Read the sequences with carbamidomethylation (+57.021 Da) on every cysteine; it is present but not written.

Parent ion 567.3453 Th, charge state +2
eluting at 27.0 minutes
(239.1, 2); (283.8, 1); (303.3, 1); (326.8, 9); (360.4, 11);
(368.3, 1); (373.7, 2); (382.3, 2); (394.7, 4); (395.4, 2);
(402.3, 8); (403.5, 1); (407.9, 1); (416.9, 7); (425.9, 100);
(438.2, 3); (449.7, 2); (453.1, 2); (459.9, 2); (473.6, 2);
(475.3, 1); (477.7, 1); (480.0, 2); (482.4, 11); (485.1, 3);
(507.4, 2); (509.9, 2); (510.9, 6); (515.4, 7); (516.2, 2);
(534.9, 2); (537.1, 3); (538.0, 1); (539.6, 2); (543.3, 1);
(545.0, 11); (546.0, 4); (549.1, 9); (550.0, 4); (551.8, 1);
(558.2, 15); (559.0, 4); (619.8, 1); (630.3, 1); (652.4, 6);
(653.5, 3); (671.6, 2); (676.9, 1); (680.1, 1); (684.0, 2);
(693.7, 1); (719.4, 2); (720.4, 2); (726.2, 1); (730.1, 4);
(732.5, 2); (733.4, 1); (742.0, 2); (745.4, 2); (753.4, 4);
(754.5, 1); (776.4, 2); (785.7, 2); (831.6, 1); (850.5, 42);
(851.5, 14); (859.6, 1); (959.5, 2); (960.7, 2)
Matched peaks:
* 402.3 = y(3)
* 515.4 = y(4)
* 652.4 = y(5)
* 326.8 = y(5) 2+
* 753.4 = y(6)
* 850.5 = y(7)
* 425.9 = y(7) 2+
* 510.9 = y(9) 2+
* 959.5 = b(9)
* 482.4 = y(8) 2+ or b(5)
* 558.2 = precursor-H2O 2+
* 403.5 = y(3) iso1
* 516.2 = y(4) iso1
* 653.5 = y(5) iso1
* 754.5 = y(6) iso1
* 851.5 = y(7) iso1
ID: LGIPTHLVQR
Estimated confidence: 0.99
Molecular formula: C51H88N16O13
Monoisotopic mass: 1132.6717 Da
Mass error: +3.9 ppm
Bonds covered: 7 of 9
Protein: GMP synthase (glutamine-hydrolyzing) (Tb07.43M14.550, Q57V01)
Residues the ladder does not order: G2-I3, V8-Q9

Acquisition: Species sampled: Trypanosoma brucei. Sample details: material: cell lysate; treatment: affinity pull-down with TbUMSBP2 bait; extract: high-salt eluate, SDS-PAGE gel band, tryptic digest. Protease: trypsin. The instrument was LTQ Orbitrap, and the fragmentation method was CID. MS2 resolution: low (0.5 m/z tolerance).